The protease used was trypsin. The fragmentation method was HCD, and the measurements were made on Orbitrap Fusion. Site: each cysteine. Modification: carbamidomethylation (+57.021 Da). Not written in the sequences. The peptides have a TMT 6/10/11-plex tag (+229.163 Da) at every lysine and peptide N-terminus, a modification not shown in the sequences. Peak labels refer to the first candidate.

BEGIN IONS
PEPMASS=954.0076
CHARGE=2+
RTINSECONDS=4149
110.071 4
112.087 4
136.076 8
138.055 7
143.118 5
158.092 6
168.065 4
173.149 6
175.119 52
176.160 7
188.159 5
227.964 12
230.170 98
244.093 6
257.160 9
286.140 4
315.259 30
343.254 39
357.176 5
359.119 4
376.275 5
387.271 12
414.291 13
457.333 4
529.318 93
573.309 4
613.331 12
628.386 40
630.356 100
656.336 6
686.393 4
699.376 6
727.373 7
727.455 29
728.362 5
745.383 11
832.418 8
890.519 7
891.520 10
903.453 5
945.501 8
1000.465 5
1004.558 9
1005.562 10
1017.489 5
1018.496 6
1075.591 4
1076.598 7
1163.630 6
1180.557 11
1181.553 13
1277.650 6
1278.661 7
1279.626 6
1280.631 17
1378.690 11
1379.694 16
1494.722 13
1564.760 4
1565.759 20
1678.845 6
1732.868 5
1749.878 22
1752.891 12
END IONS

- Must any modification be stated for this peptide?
  Yes - deamidation on N10.

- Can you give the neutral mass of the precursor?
  The value is 1906.001 Da, the product of (m/z − 1.00728) and 2.

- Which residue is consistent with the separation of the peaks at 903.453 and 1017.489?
  The separation is 114.036, consistent with asparagine (N) at residue mass 114.043.

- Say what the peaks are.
  y(1)+ +R	175.12
y(3)+ +LV	387.27
y(5)+ +NE	630.36
y(6)+ +N[Deamidated]	745.38
y(7)+ +S	832.42
y(8)+ +A	903.45
y(9)+ +N	1017.49
y(10)+ +Y	1180.56
y(11)+ +V	1279.63
y(12)+ +V	1378.69
y(14)+ +AD	1564.76
b(1)+ +I	343.25
b(2)+ +A	414.29
b(3)+ +D	529.32
b(4)+ +V	628.39
b(5)+ +V	727.46
b(6)+ +Y	890.52
b(7)+ +N	1004.56
b(8)+ +A	1075.59
b(10)+ +SN[Deamidated]	1277.65
y(1)-NH3+	158.09
y(2)-NH3+	257.16
y(5)-NH3+	613.33
y(6)-H2O+	727.37
y(6)-NH3+	728.36
y(9)-NH3+	1000.47
a(1)+	315.26
p-NH3++	945.50
NE internal	244.09
ADV internal	286.14
NEL internal	357.18
N[Deamidated]NE internal	359.12
Imm-R-NH3	112.09
Imm-Y	136.08
whole tag	230.17
b(7)+ isotope	1005.56
y(9)+ isotope	1018.50
y(10)+ isotope	1181.55
b(10)+ isotope	1278.66
y(12)+ isotope	1379.69

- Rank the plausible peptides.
  * IADVVYNASN[Deamidated]NELVR 0.99

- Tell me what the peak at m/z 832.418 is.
  You are looking at y(7)+ at m/z 832.418, which corresponds to the last 7 residues (SNNELVR), charge 1+.